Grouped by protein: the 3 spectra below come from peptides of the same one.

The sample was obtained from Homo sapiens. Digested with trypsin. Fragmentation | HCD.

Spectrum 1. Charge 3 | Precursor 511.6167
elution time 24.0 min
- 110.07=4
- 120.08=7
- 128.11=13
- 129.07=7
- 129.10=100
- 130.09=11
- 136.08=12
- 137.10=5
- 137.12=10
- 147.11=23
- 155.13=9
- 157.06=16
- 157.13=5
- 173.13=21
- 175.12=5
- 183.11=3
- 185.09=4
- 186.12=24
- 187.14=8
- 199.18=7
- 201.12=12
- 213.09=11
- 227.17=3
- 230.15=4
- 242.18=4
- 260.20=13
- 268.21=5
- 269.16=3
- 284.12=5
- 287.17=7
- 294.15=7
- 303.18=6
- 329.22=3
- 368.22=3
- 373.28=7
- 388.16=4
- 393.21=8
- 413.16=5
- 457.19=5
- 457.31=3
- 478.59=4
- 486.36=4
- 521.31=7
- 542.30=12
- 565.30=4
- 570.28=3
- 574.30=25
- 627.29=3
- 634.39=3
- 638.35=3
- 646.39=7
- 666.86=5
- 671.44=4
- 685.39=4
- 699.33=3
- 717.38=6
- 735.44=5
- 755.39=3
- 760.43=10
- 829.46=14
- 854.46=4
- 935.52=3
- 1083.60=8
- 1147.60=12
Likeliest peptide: VTGKPDAETLKVM(ox)K 99%
Peak annotations: [(129.10, "y1-H2O"), (574.30, "y10²⁺"), (147.11, "y1"), (173.13, "a2"), (542.30, "y10-CH4SO²⁺"), (1147.60, "y10"), (201.12, "b2"), (130.09, "y1-NH3"), (1083.60, "y10-CH4SO"), (393.21, "y3"), (294.15, "y2"), (521.31, "y4"), (287.17, "internal TGK"), (717.38, "y13²⁺"), (666.86, "y12²⁺"), (284.12, "internal PDA"), (413.16, "internal PDAE"), (735.44, "y6"), (671.44, "y6-CH4SO"), (685.39, "y13-CH4SO²⁺"), (565.30, "y10-H2O²⁺"), (230.15, "a3"), (478.59, "y13³⁺"), (638.35, "y11²⁺"), (269.16, "internal TGK-H2O"), (457.31, "y4-CH4SO"), (329.22, "y3-CH4SO"), (935.52, "y8"), (634.39, "y5"), (368.22, "y6²⁺"), (183.11, "b2-H2O"), (627.29, "internal PDAETL")]

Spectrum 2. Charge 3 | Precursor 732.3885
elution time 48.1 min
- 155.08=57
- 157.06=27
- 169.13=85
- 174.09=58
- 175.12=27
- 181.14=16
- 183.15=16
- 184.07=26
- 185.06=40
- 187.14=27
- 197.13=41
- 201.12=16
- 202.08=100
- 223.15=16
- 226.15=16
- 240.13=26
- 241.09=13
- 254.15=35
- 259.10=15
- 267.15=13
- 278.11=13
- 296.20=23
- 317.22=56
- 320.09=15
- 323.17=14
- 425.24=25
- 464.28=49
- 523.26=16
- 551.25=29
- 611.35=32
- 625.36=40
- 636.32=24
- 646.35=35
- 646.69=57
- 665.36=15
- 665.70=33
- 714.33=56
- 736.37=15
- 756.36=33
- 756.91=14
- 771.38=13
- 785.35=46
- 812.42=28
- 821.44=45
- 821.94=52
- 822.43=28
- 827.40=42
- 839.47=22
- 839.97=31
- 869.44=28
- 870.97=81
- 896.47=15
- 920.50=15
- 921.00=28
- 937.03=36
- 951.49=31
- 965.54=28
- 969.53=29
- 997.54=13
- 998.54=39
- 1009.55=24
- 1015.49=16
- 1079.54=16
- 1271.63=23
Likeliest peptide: NSGPVVEKLKQM(ox)QEFFGLK 99%
Peak annotations: [(202.08, "b2"), (870.97, "y14²⁺"), (174.09, "a2"), (646.69, "y16³⁺ isotope"), (317.22, "y3"), (821.94, "y13²⁺ isotope"), (464.28, "y4"), (821.44, "y13²⁺"), (185.06, "b2-NH3"), (254.15, "internal GPV"), (646.35, "y16³⁺"), (665.70, "y17³⁺ isotope"), (611.35, "y5"), (951.49, "y8-CH4SO"), (965.54, "y17-CH4SO²⁺"), (921.00, "y15²⁺ isotope"), (812.42, "y13-H2O²⁺"), (184.07, "b2-H2O"), (425.24, "internal PVVE"), (636.32, "y10²⁺"), (296.20, "internal PVV"), (1079.54, "y9-CH4SO"), (1015.49, "y8"), (259.10, "b3"), (665.36, "y17³⁺"), (920.50, "y15²⁺"), (756.91, "y12²⁺"), (997.54, "y17²⁺"), (241.09, "b3-H2O")]

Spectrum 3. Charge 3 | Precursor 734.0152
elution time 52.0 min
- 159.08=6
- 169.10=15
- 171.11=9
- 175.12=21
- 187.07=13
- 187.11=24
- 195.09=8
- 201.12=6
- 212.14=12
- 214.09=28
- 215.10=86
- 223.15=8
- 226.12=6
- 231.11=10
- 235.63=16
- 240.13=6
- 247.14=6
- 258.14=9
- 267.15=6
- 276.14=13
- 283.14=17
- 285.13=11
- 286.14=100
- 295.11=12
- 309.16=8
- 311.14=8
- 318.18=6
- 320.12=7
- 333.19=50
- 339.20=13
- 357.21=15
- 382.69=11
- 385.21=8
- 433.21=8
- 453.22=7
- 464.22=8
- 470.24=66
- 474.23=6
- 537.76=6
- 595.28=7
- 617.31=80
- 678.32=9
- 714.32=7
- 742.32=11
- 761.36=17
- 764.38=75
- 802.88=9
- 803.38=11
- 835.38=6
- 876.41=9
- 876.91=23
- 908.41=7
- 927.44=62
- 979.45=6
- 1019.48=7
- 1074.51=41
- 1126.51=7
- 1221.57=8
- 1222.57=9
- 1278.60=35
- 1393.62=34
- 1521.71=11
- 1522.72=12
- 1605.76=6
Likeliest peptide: VDAVFM(ox)KDGFFYFFHGTR 99%
Peak annotations: [(286.14, "b3"), (215.10, "b2"), (617.31, "y5"), (764.38, "y6"), (470.24, "y4"), (927.44, "y7"), (333.19, "y3"), (1074.51, "y8"), (1278.60, "y10"), (1393.62, "y11"), (187.11, "a2"), (175.12, "y1"), (761.36, "y12²⁺"), (283.14, "internal FY-CO"), (235.63, "y4²⁺"), (357.21, "a4"), (187.07, "internal DA"), (276.14, "internal M(ox)K"), (295.11, "internal FM(ox)"), (1522.72, "y12 isotope"), (285.13, "internal FH"), (382.69, "y6²⁺"), (1521.71, "y12"), (876.41, "y14-CH4SO²⁺"), (1222.57, "y9 isotope"), (258.14, "a3"), (171.11, "internal AV"), (195.09, "internal HG"), (433.21, "internal DAVF"), (464.22, "y7²⁺"), (385.21, "b4"), (311.14, "internal FY"), (1221.57, "y9"), (309.16, "y5²⁺"), (453.22, "y4-NH3"), (1126.51, "b10"), (320.12, "internal DGF"), (908.41, "y14²⁺"), (159.08, "internal GT"), (318.18, "internal AVF"), (979.45, "b9"), (537.76, "y8²⁺"), (247.14, "internal VF")]

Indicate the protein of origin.
Interstitial collagenase (MMP1, P03956).

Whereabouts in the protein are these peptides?
NSGPVVEKLKQMQEFFGLK (56-74), VTGKPDAETLKVMK (75-88), VDAVFMKDGFFYFFHGTR (426-443).

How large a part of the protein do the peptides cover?
11% coverage, from 51 of 469 residues.